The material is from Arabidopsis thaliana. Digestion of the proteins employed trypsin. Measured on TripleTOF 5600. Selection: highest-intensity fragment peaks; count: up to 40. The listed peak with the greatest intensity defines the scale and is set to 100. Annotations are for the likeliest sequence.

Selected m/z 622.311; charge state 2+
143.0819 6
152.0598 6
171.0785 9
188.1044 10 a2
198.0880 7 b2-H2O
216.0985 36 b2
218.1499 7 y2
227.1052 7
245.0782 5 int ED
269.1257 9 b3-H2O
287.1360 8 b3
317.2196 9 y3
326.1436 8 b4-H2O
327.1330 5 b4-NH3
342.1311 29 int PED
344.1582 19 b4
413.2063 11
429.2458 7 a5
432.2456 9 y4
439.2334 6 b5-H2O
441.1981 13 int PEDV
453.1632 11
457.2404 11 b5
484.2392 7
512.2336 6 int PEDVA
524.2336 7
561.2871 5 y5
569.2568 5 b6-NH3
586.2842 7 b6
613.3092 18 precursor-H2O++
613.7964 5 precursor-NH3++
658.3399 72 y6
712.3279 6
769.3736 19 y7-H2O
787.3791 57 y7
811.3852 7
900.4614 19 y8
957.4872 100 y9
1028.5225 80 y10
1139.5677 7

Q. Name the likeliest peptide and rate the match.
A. NTAGIEPEDVAK 99%

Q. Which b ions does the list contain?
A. b2, b3, b4, b5 and b6.